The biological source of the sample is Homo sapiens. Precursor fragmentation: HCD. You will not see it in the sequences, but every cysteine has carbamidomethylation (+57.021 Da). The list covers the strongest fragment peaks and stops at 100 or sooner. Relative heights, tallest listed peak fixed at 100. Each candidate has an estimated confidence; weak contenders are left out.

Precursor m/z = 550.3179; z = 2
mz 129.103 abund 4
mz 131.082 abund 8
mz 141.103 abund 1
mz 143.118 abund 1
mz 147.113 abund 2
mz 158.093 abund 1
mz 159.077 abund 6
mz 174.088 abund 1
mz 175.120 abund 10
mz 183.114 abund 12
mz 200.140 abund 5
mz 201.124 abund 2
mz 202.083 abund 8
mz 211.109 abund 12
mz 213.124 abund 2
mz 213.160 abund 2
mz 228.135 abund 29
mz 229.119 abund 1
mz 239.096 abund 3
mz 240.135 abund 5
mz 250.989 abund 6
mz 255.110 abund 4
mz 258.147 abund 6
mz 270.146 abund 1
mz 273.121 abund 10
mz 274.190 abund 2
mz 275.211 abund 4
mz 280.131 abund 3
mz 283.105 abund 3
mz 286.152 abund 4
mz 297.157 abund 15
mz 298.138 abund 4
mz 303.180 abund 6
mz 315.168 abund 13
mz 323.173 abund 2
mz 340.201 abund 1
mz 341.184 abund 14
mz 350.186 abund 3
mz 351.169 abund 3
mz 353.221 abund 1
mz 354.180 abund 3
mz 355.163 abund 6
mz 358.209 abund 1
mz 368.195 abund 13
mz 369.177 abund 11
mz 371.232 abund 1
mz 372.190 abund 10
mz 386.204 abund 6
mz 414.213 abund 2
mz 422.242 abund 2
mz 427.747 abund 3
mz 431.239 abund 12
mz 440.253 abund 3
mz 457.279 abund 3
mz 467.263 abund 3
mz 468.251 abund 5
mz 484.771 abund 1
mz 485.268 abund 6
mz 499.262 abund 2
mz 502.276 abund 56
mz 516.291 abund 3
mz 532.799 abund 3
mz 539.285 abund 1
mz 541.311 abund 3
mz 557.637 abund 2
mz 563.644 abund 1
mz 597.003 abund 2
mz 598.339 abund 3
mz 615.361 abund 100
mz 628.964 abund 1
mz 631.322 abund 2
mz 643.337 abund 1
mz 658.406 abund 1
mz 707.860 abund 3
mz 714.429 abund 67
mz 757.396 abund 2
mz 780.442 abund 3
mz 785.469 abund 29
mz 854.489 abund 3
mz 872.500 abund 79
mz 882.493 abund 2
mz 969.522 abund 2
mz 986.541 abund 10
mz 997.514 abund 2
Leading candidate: LNSAVIAQQR - 0.99
Formula: C46H82N16O15
Mass error: +6.1 ppm
Intensity explained: 81%
Cleavages seen: 9 of 9
Source protein: Rho GTPase-activating protein 7 (DLC1, Q96QB1)
Order not fixed by the main ion series: none
Annotated peaks: 175.120 = y1 | 303.180 = y2 | 431.239 = y3 | 502.276 = y4 | 615.361 = y5 | 714.429 = y6 | 785.469 = y7 | 872.500 = y8 | 986.541 = y9 | 228.135 = b2 | 315.168 = b3 | 386.204 = b4 | 158.093 = y1-NH3 | 286.152 = y2-NH3 | 414.213 = y3-NH3 | 598.339 = y5-NH3 | 854.489 = y8-H2O | 427.747 = y8-H2O++ | 969.522 = y9-NH3 | 484.771 = y9-H2O++ | 211.109 = b2-NH3 | 297.157 = b3-H2O | 368.195 = b4-H2O | 369.177 = b4-NH3 | 467.263 = b5-H2O | 468.251 = b5-NH3 | 200.140 = a2 | 358.209 = a4 | 541.311 = precursor-H2O++ | 131.082 = SA-CO internal | 159.077 = SA internal | 174.088 = NS-CO internal | 202.083 = NS internal | 213.160 = VI internal | 240.135 = SAV-H2O internal | 255.110 = NSA-H2O internal | 258.147 = SAV internal | 273.121 = NSA internal | 371.232 = SAVI internal | 372.190 = NSAV internal